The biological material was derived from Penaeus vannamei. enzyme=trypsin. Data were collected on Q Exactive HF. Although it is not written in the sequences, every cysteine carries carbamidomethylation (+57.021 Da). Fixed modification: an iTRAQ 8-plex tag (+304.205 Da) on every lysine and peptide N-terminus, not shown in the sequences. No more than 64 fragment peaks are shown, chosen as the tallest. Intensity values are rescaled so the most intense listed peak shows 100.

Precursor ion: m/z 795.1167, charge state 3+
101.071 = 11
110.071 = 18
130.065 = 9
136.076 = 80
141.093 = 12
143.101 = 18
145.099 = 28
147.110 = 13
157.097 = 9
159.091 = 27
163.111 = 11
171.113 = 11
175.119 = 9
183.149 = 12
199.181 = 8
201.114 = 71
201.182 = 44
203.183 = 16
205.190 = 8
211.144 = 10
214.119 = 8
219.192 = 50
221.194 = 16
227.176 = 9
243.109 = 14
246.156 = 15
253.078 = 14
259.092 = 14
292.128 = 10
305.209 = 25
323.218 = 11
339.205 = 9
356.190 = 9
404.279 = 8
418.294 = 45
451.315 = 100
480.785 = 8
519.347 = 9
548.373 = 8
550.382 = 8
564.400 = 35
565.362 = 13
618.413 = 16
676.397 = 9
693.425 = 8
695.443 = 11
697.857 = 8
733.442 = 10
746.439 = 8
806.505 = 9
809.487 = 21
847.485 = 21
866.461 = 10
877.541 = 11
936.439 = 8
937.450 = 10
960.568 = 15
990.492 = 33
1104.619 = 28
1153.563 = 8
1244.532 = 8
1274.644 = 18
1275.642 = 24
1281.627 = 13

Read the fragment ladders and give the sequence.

A neutral mass of 2382.328 Da follows from the precursor at m/z 795.1167 with charge 3+.

We read the y series from the C-terminus, starting from water plus a proton (19.018):
y1 451.315: +432.297 = K(+304.21)
y2 564.400: +113.085 = L/I
y3 695.443: +131.043 = M
y4 809.487: +114.044 = N
The gap from the last y ion to the whole peptide (MH+) is 1573.85, which corresponds to an unread stretch

Stepping through the b ions from the N-terminus, beginning from a proton (1.007):
b1 418.294: +417.287 = L/I with the terminal +304.21
b2 519.347: +101.053 = T
b3 618.413: +99.066 = V
b4 733.442: +115.029 = maybe D
b5 847.485: +114.043 = N
b6 960.568: +113.083 = L/I
b8 1104.619: +144.051 = possibly G + S

Between the cleavages of b 1104.619 and y 809.487, by the precursor mass: 470.24 = an unread stretch

So far the sequence reads LTV[115.029]NL[144.051][470.24]NMLK, with masses in place of the unread parts. Each L may be isoleucine.

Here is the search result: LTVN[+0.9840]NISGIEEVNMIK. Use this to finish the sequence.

115.029 = N[+0.9840] (calculated 115.027)
144.051 = SG (calculated 144.053)
470.24 = IEEV (calculated 470.238)
Peptide mass: 2382.329 Da (calculated).

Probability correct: 0.95
Peak assignments: 451.32: y_1, 418.29: b_1, 564.40: y_2, 1104.62: b_8, 847.49: b_5, 809.49: y_4, 618.41: b_3, 960.57: b_6, 695.44: y_3, 733.44: b_4, 519.35: b_2